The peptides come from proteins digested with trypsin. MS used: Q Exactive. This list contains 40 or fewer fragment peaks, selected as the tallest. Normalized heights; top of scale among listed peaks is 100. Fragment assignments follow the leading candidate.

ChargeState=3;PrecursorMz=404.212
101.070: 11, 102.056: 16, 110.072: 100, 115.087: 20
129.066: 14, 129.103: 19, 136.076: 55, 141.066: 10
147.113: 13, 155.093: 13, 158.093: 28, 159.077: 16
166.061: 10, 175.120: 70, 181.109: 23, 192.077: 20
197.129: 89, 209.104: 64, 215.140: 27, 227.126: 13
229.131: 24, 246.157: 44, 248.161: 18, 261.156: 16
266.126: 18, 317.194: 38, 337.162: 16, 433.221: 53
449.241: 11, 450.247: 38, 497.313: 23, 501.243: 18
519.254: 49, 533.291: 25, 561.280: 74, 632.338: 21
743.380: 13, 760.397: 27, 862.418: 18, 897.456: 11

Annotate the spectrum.
101.070 [immonium Q], 102.056 [a1], 110.072 [immonium H], 141.066 [internal SA-H2O], 158.093 [y1-NH3], 159.077 [internal SA], 175.120 [y1], 181.109 [internal AH-CO], 209.104 [internal AH], 215.140 [a2], 229.131 [y2-NH3], 246.157 [y2], 266.126 [internal HQ], 317.194 [y3], 337.162 [internal AHQ], 433.221 [b4-H2O], 450.247 [internal LAHQ], 501.243 [y5-H2O], 519.254 [y5], 561.280 [b5-H2O], 632.338 [y6], 760.397 [y7], 897.456 [y8]

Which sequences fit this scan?
ELAHQLDSAAR (0.99)

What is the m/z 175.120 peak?
The identity of the m/z 175.120 peak is y1: the last residue (R), charge 1+.

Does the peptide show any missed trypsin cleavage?
No missed sites.